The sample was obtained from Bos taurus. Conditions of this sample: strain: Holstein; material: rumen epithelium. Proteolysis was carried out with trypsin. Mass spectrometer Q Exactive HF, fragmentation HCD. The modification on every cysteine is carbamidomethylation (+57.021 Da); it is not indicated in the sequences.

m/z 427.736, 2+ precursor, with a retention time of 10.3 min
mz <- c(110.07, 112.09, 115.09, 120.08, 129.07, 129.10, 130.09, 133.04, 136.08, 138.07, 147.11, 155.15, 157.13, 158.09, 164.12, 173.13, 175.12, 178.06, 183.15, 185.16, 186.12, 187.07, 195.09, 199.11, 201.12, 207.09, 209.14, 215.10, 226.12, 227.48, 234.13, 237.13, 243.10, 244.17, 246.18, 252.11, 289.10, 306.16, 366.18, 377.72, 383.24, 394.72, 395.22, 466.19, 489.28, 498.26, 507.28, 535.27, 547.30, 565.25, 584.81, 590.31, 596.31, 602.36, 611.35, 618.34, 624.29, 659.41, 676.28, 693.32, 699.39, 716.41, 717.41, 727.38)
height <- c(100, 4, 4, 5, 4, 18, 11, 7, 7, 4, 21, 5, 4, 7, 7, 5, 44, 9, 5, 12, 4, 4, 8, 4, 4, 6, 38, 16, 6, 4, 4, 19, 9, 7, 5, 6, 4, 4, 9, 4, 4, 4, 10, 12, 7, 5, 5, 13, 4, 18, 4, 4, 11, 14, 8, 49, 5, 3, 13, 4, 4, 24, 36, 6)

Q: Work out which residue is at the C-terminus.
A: That is arginine (R).

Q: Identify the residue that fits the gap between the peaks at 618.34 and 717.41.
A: The gap amounts to 99.07; the matching residue is valine (V) at residue mass 99.07.

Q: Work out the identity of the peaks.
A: 175.12 is y1, 547.30 is y4, 618.34 is y5, 717.41 is y6, 237.13 is b2, 158.09 is y1-NH3, 209.14 is a2, 110.07 is H immonium, 112.09 is R-NH3 immonium, 133.04 is C(cam) immonium

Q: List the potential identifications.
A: {"HVACLVR": "90%"}

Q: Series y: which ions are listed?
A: y1, y4, y5 and y6.

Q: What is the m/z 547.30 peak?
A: mz=547.30; ion=y4; description=the last 4 residues (CLVR), charge 1+